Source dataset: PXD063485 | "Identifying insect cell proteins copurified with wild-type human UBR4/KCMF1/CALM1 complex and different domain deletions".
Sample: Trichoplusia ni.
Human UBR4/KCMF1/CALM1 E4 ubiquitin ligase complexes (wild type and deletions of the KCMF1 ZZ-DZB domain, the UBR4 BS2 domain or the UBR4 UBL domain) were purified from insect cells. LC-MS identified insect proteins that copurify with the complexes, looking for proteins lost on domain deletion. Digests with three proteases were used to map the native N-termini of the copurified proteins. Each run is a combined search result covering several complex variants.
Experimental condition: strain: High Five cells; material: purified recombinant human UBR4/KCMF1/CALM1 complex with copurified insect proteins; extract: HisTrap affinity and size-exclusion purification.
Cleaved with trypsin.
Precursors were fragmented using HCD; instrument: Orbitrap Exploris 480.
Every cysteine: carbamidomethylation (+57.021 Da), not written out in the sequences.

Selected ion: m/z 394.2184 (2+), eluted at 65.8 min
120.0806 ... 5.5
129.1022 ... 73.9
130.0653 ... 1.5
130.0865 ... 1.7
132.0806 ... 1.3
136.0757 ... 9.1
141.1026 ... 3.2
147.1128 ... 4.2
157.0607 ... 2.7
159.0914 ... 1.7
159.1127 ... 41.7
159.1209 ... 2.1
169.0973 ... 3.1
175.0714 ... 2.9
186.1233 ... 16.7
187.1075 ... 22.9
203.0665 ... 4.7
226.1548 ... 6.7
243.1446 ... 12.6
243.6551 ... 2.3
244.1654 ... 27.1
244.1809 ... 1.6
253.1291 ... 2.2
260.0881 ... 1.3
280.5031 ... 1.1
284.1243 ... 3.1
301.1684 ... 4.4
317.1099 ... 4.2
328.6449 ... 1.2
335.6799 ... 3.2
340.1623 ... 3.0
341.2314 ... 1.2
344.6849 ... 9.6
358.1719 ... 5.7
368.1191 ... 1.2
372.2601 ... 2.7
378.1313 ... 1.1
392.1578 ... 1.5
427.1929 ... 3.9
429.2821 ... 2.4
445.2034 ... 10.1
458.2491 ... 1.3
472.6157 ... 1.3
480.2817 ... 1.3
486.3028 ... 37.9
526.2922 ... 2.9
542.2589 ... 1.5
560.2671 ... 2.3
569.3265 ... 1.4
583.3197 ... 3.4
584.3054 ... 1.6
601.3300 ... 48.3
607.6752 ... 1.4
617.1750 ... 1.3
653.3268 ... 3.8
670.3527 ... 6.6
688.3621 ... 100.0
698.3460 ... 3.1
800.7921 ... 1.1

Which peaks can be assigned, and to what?
147.1128 is y1+ | 244.1654 is y2+ | 372.2601 is y3+ | 429.2821 is y4+ | 486.3028 is y5+ | 243.6551 is y5++ | 601.3300 is y6+ | 301.1684 is y6++ | 688.3621 is y7+ | 344.6849 is y7++ | 187.1075 is b2+ | 129.1022 is y1-H2O+ | 130.0865 is y1-NH3+ | 226.1548 is y2-H2O+ | 583.3197 is y6-H2O+ | 584.3054 is y6-NH3+ | 670.3527 is y7-H2O+ | 335.6799 is y7-H2O++ | 169.0973 is b2-H2O+ | 284.1243 is b3-H2O+ | 159.1127 is a2+ | 175.0714 is int(SD-CO) | 186.1233 is int(GK) | 203.0665 is int(SD) | 243.1446 is int(GGK) | 260.0881 is int(SDG) | 317.1099 is int(SDGG) | 358.1719 is int(DGGK)

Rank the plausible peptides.
VSDGGKPK (very strong)

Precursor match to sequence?
Calculated m/z 394.2191 implies an error of -1.7 ppm.

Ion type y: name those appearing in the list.
y1, y2, y3, y4, y5, y6 and y7.

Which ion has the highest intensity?
m/z 688.3621 corresponds to y7+, i.e. the last 7 residues (SDGGKPK), charge 1+.

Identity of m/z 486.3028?
m/z 486.3028 = y5+; the last 5 residues (GGKPK), charge 1+.